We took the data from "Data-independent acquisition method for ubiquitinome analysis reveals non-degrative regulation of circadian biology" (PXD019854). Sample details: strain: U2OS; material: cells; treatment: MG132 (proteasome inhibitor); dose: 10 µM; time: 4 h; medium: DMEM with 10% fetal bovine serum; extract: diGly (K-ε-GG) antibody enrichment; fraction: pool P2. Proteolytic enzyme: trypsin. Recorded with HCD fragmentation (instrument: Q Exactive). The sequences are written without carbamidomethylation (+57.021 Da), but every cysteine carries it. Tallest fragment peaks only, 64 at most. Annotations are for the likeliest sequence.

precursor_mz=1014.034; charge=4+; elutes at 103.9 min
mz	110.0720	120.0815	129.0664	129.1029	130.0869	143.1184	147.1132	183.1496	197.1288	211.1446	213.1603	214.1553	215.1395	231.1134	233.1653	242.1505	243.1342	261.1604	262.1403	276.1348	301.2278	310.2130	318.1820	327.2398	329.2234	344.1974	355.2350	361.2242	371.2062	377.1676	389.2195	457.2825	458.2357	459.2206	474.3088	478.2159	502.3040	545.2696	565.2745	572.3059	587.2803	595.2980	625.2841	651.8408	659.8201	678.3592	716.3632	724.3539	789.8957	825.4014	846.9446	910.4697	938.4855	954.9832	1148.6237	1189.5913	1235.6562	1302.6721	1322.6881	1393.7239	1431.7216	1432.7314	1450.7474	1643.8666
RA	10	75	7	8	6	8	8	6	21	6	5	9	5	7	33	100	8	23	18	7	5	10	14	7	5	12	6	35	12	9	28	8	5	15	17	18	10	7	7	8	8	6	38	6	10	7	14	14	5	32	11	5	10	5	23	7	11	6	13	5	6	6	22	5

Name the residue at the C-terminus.
Residue: lysine (K).

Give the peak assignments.
147.1132 y1 +K, 262.1403 y2 +D, 377.1676 y3 +D, 478.2159 y4 +T, 625.2841 y5 +F, 724.3539 y6 +V, 825.4014 y7 +T, 938.4855 y8 +I, 1148.6237 y10 +PL, 1235.6562 y11 +S, 1322.6881 y12 +S, 1393.7239 y13 +A, 1450.7474 y14 +G, 846.9446 y15^2 +K(gg), 954.9832 y17^2 +SE, 129.0664 b2 +AG, 242.1505 b3 +L, 389.2195 b4 +F, 502.3040 b5 +L, 910.4697 b17^2, 129.1029 y1-H2O, 130.0869 y1-NH3, 1432.7314 y14-H2O, 371.2062 b4-H2O, 214.1553 a3, 361.2242 a4, 474.3088 a5, 183.1496 int PL-CO, 197.1288 int IT-H2O, 211.1446 int PL, 213.1603 int IV, 215.1395 int IT, 233.1653 int LF-CO, 243.1342 int LE, 261.1604 int LF, 318.1820 int GLF, 458.2357 int K(gg)GAS, 459.2206 int SEK(gg), 572.3059 int ISEK(gg), 110.0720 immonium H, 120.0815 immonium F

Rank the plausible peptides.
  AGLFLEGQIHPELEGVEIVISEK(gg)GASSPLITVFTDDK: 99%